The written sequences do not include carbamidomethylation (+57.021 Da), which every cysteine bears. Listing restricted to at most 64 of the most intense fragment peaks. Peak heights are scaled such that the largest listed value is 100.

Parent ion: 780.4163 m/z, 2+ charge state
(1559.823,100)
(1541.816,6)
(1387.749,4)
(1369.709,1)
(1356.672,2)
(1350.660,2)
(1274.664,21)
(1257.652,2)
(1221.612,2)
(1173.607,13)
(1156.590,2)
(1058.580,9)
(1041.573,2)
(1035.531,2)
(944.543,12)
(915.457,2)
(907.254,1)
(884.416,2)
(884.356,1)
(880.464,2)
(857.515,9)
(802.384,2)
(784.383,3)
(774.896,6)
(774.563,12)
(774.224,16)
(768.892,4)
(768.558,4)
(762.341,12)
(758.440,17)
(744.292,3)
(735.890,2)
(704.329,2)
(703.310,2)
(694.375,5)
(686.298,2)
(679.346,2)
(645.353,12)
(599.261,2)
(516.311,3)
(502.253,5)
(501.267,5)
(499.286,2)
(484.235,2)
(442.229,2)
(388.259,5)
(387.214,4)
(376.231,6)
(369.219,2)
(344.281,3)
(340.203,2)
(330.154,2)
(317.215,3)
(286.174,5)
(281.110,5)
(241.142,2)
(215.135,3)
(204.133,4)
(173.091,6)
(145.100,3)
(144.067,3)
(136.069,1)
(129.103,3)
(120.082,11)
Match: TALTDNSVIEQALGK
Confidence: confident, 99%
Modifications: none
Elemental formula: C66H114N18O25
Calculated monoisotopic mass: 1558.8203 Da
Error: -1.4 ppm
Bond coverage: 12 of 14
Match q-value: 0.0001
Precursor neutral mass: 1558.818 Da
Order not shown by the fragments: T1-A2, G14-K15
What each peak is:
(1559.823,100) = parent
(1541.816,6) = unassigned
(1387.749,4) = y13
(1369.709,1) = y13-H2O
(1356.672,2) = unassigned
(1350.660,2) = unassigned
(1274.664,21) = y12
(1257.652,2) = y12-NH3
(1221.612,2) = unassigned
(1173.607,13) = y11
(1156.590,2) = y11-NH3
(1058.580,9) = y10
(1041.573,2) = y10-NH3
(1035.531,2) = unassigned
(944.543,12) = y9
(915.457,2) = unassigned
(907.254,1) = unassigned
(884.416,2) = unassigned
(884.356,1) = unassigned
(880.464,2) = unassigned
(857.515,9) = y8
(802.384,2) = b8
(784.383,3) = b8-H2O
(774.896,6) = unassigned
(774.563,12) = unassigned
(774.224,16) = unassigned
(768.892,4) = unassigned
(768.558,4) = unassigned
(762.341,12) = unassigned
(758.440,17) = y7
(744.292,3) = unassigned
(735.890,2) = unassigned
(704.329,2) = unassigned
(703.310,2) = unassigned
(694.375,5) = y13^2+
(686.298,2) = b7-NH3
(679.346,2) = unassigned
(645.353,12) = y6
(599.261,2) = b6-NH3
(516.311,3) = y5
(502.253,5) = b5
(501.267,5) = unassigned
(499.286,2) = y5-NH3
(484.235,2) = b5-H2O
(442.229,2) = internal IEQA
(388.259,5) = y4
(387.214,4) = unassigned
(376.231,6) = unassigned
(369.219,2) = b4-H2O
(344.281,3) = unassigned
(340.203,2) = unassigned
(330.154,2) = unassigned
(317.215,3) = y3
(286.174,5) = b3
(281.110,5) = unassigned
(241.142,2) = unassigned
(215.135,3) = unassigned
(204.133,4) = y2
(173.091,6) = b2
(145.100,3) = a2
(144.067,3) = unassigned
(136.069,1) = unassigned
(129.103,3) = y1-H2O
(120.082,11) = unassigned

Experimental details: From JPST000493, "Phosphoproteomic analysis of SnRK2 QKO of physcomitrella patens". Recorded for this sample: organism: Physcomitrella patens. Proteolytic enzyme: trypsin. MS/MS acquired on TripleTOF 5600.